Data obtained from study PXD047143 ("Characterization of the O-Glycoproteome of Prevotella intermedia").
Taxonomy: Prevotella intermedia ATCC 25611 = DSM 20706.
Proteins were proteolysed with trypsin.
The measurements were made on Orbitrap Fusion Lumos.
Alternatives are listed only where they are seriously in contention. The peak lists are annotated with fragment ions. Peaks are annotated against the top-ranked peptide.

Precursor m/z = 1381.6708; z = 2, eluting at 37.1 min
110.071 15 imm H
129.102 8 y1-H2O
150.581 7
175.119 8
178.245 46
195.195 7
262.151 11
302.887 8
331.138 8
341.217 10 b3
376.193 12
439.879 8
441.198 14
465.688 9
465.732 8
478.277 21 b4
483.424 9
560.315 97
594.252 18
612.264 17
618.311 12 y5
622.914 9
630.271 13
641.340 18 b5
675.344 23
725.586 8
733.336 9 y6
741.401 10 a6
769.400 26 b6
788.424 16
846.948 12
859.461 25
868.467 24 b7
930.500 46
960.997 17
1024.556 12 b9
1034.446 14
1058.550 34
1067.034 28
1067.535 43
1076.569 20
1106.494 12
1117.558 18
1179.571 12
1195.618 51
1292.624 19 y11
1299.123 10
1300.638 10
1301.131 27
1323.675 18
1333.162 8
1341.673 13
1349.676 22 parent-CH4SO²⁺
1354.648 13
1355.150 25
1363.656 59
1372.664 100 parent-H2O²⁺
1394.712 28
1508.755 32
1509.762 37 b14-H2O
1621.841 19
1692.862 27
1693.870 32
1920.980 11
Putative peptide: NLLHYQVGVFNGQGINM(+15.99)KDVDEQK
P(correct): 0.90
Lower-ranked matches: none
Modified residues: oxidation on M17 | Formula: C120H188N34O39S | Monoisotopic mass: 2761.3494 Da | Cleavages seen: 9 of 23 | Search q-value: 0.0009 | Neutral mass: 2761.327 Da